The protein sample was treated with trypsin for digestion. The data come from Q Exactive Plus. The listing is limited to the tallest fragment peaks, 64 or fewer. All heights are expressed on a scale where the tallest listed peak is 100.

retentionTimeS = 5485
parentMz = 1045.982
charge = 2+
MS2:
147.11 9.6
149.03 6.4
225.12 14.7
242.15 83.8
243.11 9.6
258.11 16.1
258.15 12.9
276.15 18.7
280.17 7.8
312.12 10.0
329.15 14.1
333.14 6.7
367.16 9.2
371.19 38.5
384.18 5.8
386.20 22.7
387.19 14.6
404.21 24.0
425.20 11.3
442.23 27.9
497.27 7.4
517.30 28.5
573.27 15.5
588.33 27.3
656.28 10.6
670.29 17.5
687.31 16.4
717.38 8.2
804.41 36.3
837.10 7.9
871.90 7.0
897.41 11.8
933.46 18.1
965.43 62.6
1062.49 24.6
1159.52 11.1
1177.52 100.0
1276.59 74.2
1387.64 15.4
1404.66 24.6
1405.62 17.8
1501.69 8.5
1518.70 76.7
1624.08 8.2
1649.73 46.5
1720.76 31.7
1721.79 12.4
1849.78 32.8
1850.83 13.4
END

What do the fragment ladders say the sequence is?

Precursor record: m/z 1045.982 | charge 2+ | neutral mass 2089.949 Da.

We read the y series from the C-terminus, starting from water plus a proton (19.018):
y1 147.11: +128.09 = K
y2 276.15: +129.04 = E
y3 404.21: +128.06 = Q
y4 517.30: +113.09 = L/I
y5 588.33: +71.03 = A
y6 717.38: +129.05 = E
y7 804.41: +87.03 = S
y8 933.46: +129.05 = E
y9 1062.49: +129.03 = E
y10 1177.52: +115.03 = D
y11 1276.59: +99.07 = V
y12 1404.66: +128.07 = Q
y13 1518.70: +114.04 = N
y14 1649.73: +131.03 = M
y15 1720.76: +71.03 = A
Beyond the last y ion, up to the whole peptide (MH+): 370.20 = residues not identified by this step

b ions: N-terminus first, starting mass one proton (1.007):
b2 242.15: +241.14 = possibly L/I + Q
b3 371.19: +129.04 = E
b4 442.23: +71.04 = A
b5 573.27: +131.04 = M
b6 687.31: +114.04 = N

That gives [gap 241.14]EAMNQVDEESEALQEK; these steps do not settle the rest. Mass does not tell L from I, so L stands for either.

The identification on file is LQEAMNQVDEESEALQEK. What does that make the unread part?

LQ weighs 241.143, for the gap of 241.14.
The peptide's calculated mass is 2089.947 Da.

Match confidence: 0.99
Explained peaks: {"y_1": 147.11, "y_2": 276.15, "y_3": 404.21, "y_4": 517.30, "y_5": 588.33, "y_6": 717.38, "y_7": 804.41, "y_8": 933.46, "y_9": 1062.49, "y_10": 1177.52, "y_11": 1276.59, "y_12": 1404.66, "y_13": 1518.70, "y_14": 1649.73, "y_15": 1720.76, "b_2": 242.15, "b_3": 371.19, "b_4": 442.23, "b_5": 573.27, "b_6": 687.31, "y_2-H2O": 258.15, "y_3-H2O": 386.20, "y_3-NH3": 387.19, "y_10-H2O": 1159.52, "b_2-NH3": 225.12, "b_4-NH3": 425.20, "b_6-NH3": 670.29, "b_8-NH3": 897.41, "NQ internal": 243.11, "QE internal": 258.11, "QEA internal": 329.15}